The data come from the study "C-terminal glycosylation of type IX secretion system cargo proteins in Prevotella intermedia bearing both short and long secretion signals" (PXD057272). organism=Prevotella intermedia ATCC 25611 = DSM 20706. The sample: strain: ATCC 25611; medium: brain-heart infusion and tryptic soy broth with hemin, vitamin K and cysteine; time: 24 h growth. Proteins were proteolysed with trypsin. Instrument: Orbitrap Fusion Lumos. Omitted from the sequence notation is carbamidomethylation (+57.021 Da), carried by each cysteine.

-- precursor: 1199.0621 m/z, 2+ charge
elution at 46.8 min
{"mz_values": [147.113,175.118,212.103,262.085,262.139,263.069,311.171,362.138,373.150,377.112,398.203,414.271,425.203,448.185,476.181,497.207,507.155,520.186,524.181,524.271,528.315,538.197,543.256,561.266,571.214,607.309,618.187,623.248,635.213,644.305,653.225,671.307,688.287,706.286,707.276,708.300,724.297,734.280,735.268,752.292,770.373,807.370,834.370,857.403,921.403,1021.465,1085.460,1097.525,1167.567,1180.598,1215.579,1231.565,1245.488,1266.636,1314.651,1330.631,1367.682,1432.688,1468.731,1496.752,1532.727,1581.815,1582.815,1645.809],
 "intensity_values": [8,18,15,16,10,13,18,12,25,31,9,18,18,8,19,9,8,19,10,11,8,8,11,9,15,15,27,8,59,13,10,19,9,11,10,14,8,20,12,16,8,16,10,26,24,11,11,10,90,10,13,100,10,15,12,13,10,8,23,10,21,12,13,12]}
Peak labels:
| m/z | ion |
|---|---|
| 147.11 | y1 +K |
| 262.14 | y2 +D |
| 425.20 | y3 +Y |
| 524.27 | y4 +V |
| 671.31 | y5 +M(+15.99) |
| 834.37 | y6 +Y |
| 921.40 | y7 +S |
| 1231.57 | y10 +PNV |
| 1330.63 | y11 +V |
| 1532.73 | y13 +TT |
| 1645.81 | y14 +I |
| 538.20 | b4 |
| 653.23 | b5 +D |
| 752.29 | b6 +V |
| 607.31 | y5-CH4SO |
| 770.37 | y6-CH4SO |
| 857.40 | y7-CH4SO |
| 1167.57 | y10-CH4SO |
| 1266.64 | y11-CH4SO |
| 1367.68 | y12-CH4SO |
| 1468.73 | y13-CH4SO |
| 1581.82 | y14-CH4SO |
| 373.15 | b3-H2O |
| 520.19 | b4-H2O |
| 635.21 | b5-H2O |
| 734.28 | b6-H2O |
| 735.27 | b6-NH3 |
| 724.30 | a6 |
| 311.17 | VPN internal |
| 362.14 | M(+15.99)DV internal |
| 377.11 | NM(+15.99)D internal |
| 398.20 | PNVS internal |
| 476.18 | NM(+15.99)DV internal |
| 497.21 | VSYM(+15.99) internal |
| 524.18 | FNM(+15.99)D internal |
| 561.27 | PNVSY internal |
| 708.30 | PNVSYM(+15.99) internal |
| 1582.82 | y14-CH4SO M+1 |
Match: EFNM(+15.99)DVITTVPNVSYM(+15.99)VYDK
Reliability: high
Next best: none in contention
Calculated mass: 2396.0916 Da; Precursor mass error: +7.5 ppm; Matched intensity: 71%; Bond coverage: 13 of 19; Source protein: Elongation factor 4 (lepA, A0A2D3L8F6); Observed mass: 2396.110 Da; Residues the ladder does not order: E1-M4, P11-V13